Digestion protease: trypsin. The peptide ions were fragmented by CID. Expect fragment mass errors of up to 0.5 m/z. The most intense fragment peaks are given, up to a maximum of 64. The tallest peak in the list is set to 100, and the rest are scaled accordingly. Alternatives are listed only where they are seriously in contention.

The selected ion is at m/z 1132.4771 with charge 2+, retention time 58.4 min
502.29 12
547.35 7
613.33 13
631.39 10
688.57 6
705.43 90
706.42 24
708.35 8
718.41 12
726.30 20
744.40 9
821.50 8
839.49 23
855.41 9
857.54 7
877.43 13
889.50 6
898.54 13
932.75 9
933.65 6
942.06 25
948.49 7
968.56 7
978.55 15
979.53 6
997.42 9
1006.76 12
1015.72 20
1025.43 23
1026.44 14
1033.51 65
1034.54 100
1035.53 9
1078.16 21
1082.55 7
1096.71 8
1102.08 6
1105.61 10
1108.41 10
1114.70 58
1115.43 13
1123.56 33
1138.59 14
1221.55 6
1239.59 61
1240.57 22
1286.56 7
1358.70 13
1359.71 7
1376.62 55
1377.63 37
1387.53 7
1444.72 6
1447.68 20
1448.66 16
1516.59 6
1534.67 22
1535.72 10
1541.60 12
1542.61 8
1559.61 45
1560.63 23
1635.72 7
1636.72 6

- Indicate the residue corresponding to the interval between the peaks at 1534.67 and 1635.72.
  A residue mass of 101.05, that of threonine (T), matches the observed gap of 101.05.

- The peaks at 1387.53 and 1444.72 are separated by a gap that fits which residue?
  With a residue mass of 57.02, glycine (G) matches the gap of 57.19.

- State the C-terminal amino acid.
  Arginine, R.

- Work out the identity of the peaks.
  547.35: y_5, 705.43: y_7 +GT, 877.43: y_9 +GD, 978.55: y_10 +T, 1138.59: y_11 +C(cam), 1239.59: y_12 +T, 1376.62: y_13 +H, 1447.68: y_14 +A, 1534.67: y_15 +S, 1635.72: y_16 +T, 898.54: y_17^2 +C(cam), 942.06: y_18^2 +S, 1015.72: y_19^2 +F, 1025.43: b_9, 1286.56: b_11 +TC(cam), 1387.53: b_12 +T, 1444.72: b_13 +G, 1559.61: b_14 +D, 631.39: y_6-NH3, 1221.55: y_12-H2O, 1358.70: y_13-H2O, 1516.59: y_15-H2O, 889.50: y_17-H2O^2, 1108.41: b_10-H2O, 1541.60: b_14-H2O, 997.42: a_9, 1123.56: precursor-H2O^2, 706.42: y_7 13C, 979.53: y_10 13C, 1026.44: b_9 13C, 1240.57: y_12 13C, 1359.71: y_13-H2O 13C, 1377.63: y_13 13C, 1448.66: y_14 13C, 1535.72: y_15 13C, 1542.61: b_14-H2O 13C, 1560.63: b_14 13C, 1636.72: y_16 13C

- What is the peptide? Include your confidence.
  AYFSC(cam)TSAHTC(cam)TGDGTAMVAR
Posterior probability: 0.99
Lower-ranked matches: -

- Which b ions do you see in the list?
  b9, b11, b12, b13 and b14.

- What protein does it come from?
  Succinate dehydrogenase [ubiquinone] flavoprotein subunit, mitochondrial (CGI_10022522, K1R115), residues 394 to 414; number of other genes with the same peptide: 2.

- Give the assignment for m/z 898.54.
  mz=898.54; ion=y_17^2; description=the last 17 residues (CTSAHTCTGDGTAMVAR), charge 2+

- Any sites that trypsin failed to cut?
  Zero missed sites.